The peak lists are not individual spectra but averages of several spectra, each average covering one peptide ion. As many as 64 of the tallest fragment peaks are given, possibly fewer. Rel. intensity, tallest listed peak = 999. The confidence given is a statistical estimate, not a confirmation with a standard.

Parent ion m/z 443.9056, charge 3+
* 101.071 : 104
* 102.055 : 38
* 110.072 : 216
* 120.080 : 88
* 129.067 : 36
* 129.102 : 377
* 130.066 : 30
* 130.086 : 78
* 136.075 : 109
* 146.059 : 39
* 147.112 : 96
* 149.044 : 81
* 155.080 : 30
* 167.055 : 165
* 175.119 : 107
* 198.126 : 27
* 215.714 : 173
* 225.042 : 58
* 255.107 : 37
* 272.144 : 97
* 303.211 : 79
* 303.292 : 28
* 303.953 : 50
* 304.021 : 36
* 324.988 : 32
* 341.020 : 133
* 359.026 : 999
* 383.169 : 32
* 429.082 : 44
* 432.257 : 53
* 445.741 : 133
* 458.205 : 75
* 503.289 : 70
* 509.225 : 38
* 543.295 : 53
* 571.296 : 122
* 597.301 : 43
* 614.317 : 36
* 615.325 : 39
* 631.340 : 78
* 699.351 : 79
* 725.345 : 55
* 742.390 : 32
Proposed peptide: DRWLQQAEKR
Confidence: confident, 99%
Mods: none
Calculated monoisotopic mass: 1328.6949 Da
Bond coverage: 8 of 9
Protein: Bacteriophage adsorption protein A (nfrA, P31600)
Protein positions: 565-574
Peak annotations: 101.07 = imm. Q | 102.06 = imm. E | 175.12 = y1 | 255.11 = b2-NH3 | 272.14 = b2 | 303.21 = y2 | 432.26 = y3 | 458.21 = b3 | 503.29 = y4 | 543.30 = a4 | 571.30 = b4 | 614.32 = y5-NH3 | 631.34 = y5 | 699.35 = b5 | 742.39 = y6-NH3

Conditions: The sample under study is from Escherichia coli. Fragmentation mode: HCD.